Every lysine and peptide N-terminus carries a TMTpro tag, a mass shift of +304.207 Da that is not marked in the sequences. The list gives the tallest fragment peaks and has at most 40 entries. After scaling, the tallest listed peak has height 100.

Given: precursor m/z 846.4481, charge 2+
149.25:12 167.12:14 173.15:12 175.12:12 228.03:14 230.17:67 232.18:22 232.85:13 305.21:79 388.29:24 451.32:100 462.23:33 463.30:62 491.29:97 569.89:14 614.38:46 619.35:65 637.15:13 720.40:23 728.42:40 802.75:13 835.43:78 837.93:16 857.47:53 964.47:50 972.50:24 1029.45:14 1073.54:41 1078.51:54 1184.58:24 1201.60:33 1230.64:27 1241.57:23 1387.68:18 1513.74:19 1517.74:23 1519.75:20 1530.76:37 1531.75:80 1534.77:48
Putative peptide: WQTDENYK (confident, 99%)
PTMs: only the fixed ones
Formula: C64[13C]14H116N14[15N]4O23
Calculated monoisotopic mass: 1690.8812 Da
Precursor mass error: +0.3 ppm
Intensity explained: 62%
Bond coverage: 7 of 7
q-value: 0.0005
Cleavage: one end was not made by the enzyme
Stretches of unproven order: none
Fragment assignments: whole tag 305.21, y1 451.32, a1 463.30, b1 491.29, y2 614.38, b2 619.35, b3 720.40, y3 728.42, b4 835.43, precursor-NH3^2 837.93, y4 857.47, b5 964.47, y5 972.50, y6 1073.54, b6 1078.51, y7-NH3 1184.58, y7 1201.60, b7 1241.57

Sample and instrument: The sample derives from Mus musculus. Recorded for this sample: strain: C57BL/6J; genotype: wild type; mixed in run: ages 6, 15, 24 and 30 months. The protein sample was treated with trypsin for digestion. The measurements were made on Orbitrap Fusion Lumos.